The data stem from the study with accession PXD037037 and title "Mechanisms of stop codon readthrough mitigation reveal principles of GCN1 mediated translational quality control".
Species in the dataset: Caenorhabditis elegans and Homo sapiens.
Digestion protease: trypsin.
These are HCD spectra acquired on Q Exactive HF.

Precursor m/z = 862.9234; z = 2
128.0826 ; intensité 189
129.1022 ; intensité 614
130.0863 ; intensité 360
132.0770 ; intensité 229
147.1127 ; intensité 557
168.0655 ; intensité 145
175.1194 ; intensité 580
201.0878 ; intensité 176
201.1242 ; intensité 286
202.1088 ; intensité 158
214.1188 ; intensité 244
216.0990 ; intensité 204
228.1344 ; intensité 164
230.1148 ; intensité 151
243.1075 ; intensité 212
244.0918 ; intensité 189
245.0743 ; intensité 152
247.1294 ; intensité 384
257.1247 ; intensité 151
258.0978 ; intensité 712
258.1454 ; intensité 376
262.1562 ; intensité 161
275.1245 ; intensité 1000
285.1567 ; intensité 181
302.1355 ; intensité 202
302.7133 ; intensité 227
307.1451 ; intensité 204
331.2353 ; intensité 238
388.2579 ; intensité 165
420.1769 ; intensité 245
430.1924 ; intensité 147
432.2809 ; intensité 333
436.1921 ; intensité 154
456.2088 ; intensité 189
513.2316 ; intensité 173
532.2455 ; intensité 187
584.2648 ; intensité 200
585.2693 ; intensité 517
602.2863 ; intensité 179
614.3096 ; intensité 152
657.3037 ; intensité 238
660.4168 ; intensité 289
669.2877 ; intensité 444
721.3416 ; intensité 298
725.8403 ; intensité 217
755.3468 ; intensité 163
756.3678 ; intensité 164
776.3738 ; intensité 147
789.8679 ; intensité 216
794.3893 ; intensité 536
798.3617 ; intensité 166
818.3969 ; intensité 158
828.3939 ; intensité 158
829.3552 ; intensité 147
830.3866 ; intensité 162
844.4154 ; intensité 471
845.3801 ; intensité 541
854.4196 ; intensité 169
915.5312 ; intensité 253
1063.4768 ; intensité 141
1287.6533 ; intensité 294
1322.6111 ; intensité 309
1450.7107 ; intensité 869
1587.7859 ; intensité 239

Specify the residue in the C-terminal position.
The residue is lysine (K).

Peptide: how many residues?
It has 13 residues.

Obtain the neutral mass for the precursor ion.
Evaluating 2 × (m/z − 1.00728) gives 1723.832 Da.

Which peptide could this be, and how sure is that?
HHYEQDREIELQK (confidence 99%)

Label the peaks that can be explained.
147.1127 y1 +K, 388.2579 y3 +LQ, 915.5312 y7, 1287.6533 y10 +EQD, 1450.7107 y11 +Y, 1587.7859 y12 +H, 794.3893 y12^2, 275.1245 b2 +HH, 669.2877 b10^2, 725.8403 b11^2 +L, 789.8679 b12^2 +Q, 129.1022 y1-H2O, 130.0863 y1-NH3, 258.1454 y2-NH3, 420.1769 b3-H2O, 247.1294 a2, 854.4196 prec-NH3^2